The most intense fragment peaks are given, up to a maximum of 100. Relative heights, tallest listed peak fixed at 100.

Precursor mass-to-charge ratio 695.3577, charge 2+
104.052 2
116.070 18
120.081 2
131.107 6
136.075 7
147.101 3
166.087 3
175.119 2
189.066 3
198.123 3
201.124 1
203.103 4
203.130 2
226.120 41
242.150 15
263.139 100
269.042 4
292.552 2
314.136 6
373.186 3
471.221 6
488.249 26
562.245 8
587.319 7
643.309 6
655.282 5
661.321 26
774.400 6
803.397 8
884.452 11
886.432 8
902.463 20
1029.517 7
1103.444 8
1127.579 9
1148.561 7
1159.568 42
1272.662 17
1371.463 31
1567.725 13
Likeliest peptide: IQPDTTFVPQPF - probable, 85%; something unlisted - unlikely, 15%
Formula: C66H96N14O19
Calculated mass: 1388.6976 Da
Precursor error: +2.3 ppm
Explained intensity: 60%
Cleavages seen: 5 of 11
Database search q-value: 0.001
Measured neutral mass: 1388.701 Da
Cleavage: one end was not made by the enzyme
Order not shown by the fragments: I1-Q2, P3-F7, P9-Q10
Ions assigned: 120.081 imm(F), 166.087 y1, 198.123 QP-CO internal, 203.103 TT internal, 226.120 QP internal, 242.150 b2, 263.139 y2, 314.136 PDT internal, 373.186 y3-H2O, 471.221 y4-NH3, 488.249 y4, 587.319 y5, 661.321 PDTTFV internal, 803.397 b7, 884.452 b8-H2O, 902.463 b8, 1127.579 b10, 1148.561 y10

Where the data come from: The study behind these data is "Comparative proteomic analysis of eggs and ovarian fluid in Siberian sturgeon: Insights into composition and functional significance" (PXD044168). The sample material stems from Acipenser baerii. Protein cleavage by trypsin. The mass spectrometer used for acquisition was Orbitrap Exploris 480.